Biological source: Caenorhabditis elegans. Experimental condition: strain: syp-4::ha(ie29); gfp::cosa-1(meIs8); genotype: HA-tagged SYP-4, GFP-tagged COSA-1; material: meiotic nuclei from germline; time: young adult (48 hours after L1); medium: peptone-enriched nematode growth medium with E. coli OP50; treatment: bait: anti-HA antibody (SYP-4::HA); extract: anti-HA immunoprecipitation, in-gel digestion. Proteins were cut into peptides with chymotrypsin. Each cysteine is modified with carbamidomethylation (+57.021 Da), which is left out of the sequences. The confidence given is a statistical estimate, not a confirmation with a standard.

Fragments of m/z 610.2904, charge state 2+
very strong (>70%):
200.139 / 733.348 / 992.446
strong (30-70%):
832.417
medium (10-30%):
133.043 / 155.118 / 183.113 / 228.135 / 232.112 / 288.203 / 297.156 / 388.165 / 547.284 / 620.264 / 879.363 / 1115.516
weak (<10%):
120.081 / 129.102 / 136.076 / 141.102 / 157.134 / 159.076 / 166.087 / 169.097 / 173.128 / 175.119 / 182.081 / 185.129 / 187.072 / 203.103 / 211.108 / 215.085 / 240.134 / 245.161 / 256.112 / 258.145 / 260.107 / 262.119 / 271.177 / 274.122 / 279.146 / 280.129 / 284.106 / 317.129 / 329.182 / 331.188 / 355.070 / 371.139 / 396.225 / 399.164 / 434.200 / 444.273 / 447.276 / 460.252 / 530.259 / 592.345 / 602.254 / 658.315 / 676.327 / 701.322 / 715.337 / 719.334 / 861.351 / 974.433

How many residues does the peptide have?
Its length is 11 residues.

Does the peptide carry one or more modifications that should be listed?
No, none to report.

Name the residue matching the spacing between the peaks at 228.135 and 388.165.
The residue matching the gap of 160.030 is cysteine (C) with carbamidomethylation, residue mass 160.031.

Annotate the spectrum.
288.20 y2, 460.25 y4, 547.28 y5, 676.33 y6, 733.35 y7, 832.42 y8, 992.45 y9, 228.14 b2, 388.17 b3, 271.18 y2-NH3, 530.26 y5-NH3, 658.32 y6-H2O, 715.34 y7-H2O, 974.43 y9-H2O, 211.11 b2-NH3, 371.14 b3-NH3, 200.14 a2, 159.08 int GE-CO, 187.07 int GE, 232.11 int CV-CO, 260.11 int CV, 274.12 int IC, 317.13 int CVG, 133.04 imm(C(cam))

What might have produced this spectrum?
NICVGESGDRL, probability 99%

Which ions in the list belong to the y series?
y2, y4, y5, y6, y7, y8 and y9.